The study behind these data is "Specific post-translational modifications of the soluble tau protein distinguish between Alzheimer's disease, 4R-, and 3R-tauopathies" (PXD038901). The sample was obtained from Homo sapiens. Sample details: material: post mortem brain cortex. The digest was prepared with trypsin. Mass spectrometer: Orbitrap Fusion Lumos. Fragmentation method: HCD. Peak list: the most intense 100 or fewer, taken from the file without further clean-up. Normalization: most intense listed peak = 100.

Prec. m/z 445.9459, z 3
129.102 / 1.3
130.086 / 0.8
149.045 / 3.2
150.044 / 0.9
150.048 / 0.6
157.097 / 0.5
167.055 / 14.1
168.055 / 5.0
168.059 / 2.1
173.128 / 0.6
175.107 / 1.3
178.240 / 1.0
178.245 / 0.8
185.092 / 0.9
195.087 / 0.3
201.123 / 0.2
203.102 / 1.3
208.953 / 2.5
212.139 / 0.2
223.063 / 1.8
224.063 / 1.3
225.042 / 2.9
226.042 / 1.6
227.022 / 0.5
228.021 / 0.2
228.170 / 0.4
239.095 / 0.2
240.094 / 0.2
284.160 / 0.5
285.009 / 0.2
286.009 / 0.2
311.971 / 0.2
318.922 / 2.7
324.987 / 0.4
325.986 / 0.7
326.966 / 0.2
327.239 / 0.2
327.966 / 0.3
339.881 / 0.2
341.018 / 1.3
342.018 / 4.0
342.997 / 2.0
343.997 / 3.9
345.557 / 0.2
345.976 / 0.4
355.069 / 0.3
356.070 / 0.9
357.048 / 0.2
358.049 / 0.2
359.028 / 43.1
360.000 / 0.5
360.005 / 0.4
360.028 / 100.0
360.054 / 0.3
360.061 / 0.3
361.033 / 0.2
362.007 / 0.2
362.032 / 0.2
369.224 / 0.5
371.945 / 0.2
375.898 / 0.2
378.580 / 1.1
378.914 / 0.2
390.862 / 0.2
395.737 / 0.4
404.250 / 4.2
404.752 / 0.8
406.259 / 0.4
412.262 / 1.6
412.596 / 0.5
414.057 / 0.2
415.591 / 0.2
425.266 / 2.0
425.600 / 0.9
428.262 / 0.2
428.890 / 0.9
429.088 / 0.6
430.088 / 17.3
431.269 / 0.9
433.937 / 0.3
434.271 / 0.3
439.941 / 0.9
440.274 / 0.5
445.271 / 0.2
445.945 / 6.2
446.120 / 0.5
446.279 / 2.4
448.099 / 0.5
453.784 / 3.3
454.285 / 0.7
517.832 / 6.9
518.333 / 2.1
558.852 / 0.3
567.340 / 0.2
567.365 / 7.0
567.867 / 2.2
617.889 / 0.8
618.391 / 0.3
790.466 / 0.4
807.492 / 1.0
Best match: TTVKVPGKRPPR, probability 0.90
Mods: none
Share of listed intensity explained: 17%
Bond coverage: 7 of 11
Residues the ladder does not order: P6-K8, P10-R12
Labelled peaks:
369.224	y3
807.492	y7
404.250	y7^2+
453.784	y8^2+
517.832	y9^2+
345.557	y9^3+
567.365	y10^2+
378.580	y10^3+
617.889	y11^2+
412.262	y11^3+
203.102	b2
406.259	b8^2+
790.466	y7-NH3
395.737	y7-NH3^2+
558.852	y10-NH3^2+
185.092	b2-H2O
284.160	b3-H2O
175.107	a2
439.941	parent-H2O^3+
445.945	parent^3+
378.914	y10^3+ isotope
404.752	y7^2+ isotope
412.596	y11^3+ isotope
440.274	parent-H2O^3+ isotope
446.279	parent^3+ isotope
454.285	y8^2+ isotope
518.333	y9^2+ isotope
567.867	y10^2+ isotope
618.391	y11^2+ isotope